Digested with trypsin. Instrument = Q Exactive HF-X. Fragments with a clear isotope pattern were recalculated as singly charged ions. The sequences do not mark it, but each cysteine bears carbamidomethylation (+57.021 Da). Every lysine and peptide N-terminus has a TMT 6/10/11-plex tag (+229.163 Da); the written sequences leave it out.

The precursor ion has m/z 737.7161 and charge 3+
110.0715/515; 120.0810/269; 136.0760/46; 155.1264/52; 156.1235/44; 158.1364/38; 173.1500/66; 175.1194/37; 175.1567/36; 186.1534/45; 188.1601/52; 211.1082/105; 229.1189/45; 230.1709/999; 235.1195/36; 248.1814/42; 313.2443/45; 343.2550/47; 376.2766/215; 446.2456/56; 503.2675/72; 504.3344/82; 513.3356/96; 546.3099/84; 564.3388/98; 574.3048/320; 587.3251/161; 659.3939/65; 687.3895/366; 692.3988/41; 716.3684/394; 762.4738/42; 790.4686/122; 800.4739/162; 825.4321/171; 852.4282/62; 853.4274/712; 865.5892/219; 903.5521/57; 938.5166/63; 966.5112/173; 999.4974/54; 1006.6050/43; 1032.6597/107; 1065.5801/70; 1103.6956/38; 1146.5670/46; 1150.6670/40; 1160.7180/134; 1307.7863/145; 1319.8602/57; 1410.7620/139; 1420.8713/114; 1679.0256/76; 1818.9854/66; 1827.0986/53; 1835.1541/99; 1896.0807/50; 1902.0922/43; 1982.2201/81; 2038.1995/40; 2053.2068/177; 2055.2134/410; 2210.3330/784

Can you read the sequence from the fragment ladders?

Since the precursor at m/z 737.7161 has charge 3+, its neutral mass is 2210.126 Da.

y series read C-terminus first; origin at water plus a proton (19.018):
y1 376.2766: +357.2588 = K(+229.16)
y3 564.3388: +188.0622 = perhaps G + M, or S + T (order unknown)
y4 692.3988: +128.0600 = Q
y5 852.4282: +160.0294 = C(+57.02)
y6 999.4974: +147.0692 = F
y7 1146.5670: +147.0696 = F
Between the last y ion and the whole peptide (MH+): 1064.57 = a gap (residues unknown)

Stepping through the b ions from the N-terminus, beginning from a proton (1.007):
b1 343.2550: +342.2477 = L/I with the terminal +229.16
b3 587.3251: +244.0701 = perhaps D + E, or M(+15.99) + P (order unknown)
b4 716.3684: +129.0433 = E
b5 853.4274: +137.0590 = H
b6 966.5112: +113.0838 = L/I
b7 1065.5801: +99.0689 = V

Reading, N- to C-terminus: L<gap 244.0701>EHLVFFCQ<gap 188.0622>K (unresolved stretches are given as masses). I and L are not distinguished.

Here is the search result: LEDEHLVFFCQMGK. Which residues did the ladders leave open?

Gap 244.0701 -> ED (244.070)
Gap 188.0622 -> MG (188.062)
Peptide mass: 2210.127 Da (calculated).

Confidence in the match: 99%
Explained peaks:
230.17 → intact tag
853.43 → b5
110.07 → imm(H)
716.37 → b4
120.08 → imm(F)
376.28 → y1
966.51 → b6
825.43 → a5
587.33 → b3
564.34 → y3
1065.58 → b7
938.52 → a6
852.43 → y5
999.50 → y6
343.26 → b1
1146.57 → y7
692.40 → y4